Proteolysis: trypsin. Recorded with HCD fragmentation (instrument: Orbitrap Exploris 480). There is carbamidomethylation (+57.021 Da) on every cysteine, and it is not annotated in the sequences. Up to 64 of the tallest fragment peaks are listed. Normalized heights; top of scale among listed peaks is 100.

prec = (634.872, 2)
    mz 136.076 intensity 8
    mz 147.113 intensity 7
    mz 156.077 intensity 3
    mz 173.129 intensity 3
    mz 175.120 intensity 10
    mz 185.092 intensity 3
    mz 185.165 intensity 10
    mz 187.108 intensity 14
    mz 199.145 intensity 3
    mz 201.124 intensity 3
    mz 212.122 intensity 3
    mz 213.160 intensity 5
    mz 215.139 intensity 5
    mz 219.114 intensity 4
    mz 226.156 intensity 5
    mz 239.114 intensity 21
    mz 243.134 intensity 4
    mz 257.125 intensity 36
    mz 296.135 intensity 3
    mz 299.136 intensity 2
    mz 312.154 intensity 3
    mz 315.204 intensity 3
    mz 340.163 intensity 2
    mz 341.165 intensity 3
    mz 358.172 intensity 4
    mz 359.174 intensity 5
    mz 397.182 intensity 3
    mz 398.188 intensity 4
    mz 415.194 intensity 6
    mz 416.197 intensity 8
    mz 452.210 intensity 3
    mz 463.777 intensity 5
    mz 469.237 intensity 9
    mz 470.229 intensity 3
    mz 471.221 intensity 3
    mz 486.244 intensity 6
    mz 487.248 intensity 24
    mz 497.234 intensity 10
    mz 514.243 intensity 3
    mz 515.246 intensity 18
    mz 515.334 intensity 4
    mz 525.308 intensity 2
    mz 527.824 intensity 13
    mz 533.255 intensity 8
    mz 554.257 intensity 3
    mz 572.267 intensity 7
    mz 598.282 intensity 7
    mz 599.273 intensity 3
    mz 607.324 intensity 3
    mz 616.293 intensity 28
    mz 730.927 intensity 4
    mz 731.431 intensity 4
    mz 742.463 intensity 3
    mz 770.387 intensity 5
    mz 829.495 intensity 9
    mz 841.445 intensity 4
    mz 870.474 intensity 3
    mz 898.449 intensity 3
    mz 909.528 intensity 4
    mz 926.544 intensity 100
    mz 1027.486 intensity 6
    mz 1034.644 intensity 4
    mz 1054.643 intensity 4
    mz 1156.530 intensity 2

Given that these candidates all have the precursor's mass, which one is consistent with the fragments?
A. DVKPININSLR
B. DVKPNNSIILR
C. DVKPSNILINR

Final answer: C, DVKPSNILINR.

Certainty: secure, 99%
Peak annotations:
y8 926.544
a2 187.108
y9²⁺ 527.824
y1 175.120
y7 829.495
y8²⁺ 463.777
y8-NH3 909.528
y9 1054.643
y4 515.334
y6 742.463
a3 315.204
internal PSN 299.136
internal PSNIL 525.308